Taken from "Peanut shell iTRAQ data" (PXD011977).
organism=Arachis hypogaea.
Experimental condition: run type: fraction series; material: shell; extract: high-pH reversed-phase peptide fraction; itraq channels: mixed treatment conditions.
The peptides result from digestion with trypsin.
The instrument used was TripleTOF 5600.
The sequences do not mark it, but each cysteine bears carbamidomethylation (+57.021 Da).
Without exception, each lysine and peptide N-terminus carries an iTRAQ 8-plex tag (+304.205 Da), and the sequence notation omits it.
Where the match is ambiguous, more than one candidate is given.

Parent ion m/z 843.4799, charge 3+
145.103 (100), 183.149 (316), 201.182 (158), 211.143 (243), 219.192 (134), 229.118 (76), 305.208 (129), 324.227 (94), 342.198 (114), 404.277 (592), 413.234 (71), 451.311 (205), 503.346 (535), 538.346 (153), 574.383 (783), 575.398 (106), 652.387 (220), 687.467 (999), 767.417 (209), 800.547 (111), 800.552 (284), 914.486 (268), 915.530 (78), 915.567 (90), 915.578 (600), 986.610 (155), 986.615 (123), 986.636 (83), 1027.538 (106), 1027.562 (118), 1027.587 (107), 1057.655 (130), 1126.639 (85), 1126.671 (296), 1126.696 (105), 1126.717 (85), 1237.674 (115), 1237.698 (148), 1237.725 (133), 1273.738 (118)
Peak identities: 183.149 internal PI-CO; 211.143 internal PI; 229.118 internal LD; 305.208 tag ion; 324.227 internal PIL; 342.198 internal LLD; 404.277 b1+; 413.234 internal ALLD; 451.311 y1+; 503.346 b2+; 538.346 y2+; 574.383 b3+; 652.387 y3+; 687.467 b4+; 767.417 y4+; 800.552 b5+; 914.486 y5+; 915.578 b6+; 986.615 b7+; 1027.562 y6+; 1057.655 b8+; 1126.671 b9-H2O+; 1237.698 y8+; 1273.738 b10-H2O+
Candidates, best first:
1. VVALLDAASFPILFDNSK | 0.99
Modifications: only the fixed ones | Formula: C104[13C]14H190N26[15N]2O32 | Calculated mass: 2527.4511 Da | Precursor mass error: -13.1 ppm | Bond coverage: 15 of 17 | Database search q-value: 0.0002 | Taxon: Arachis hypogaea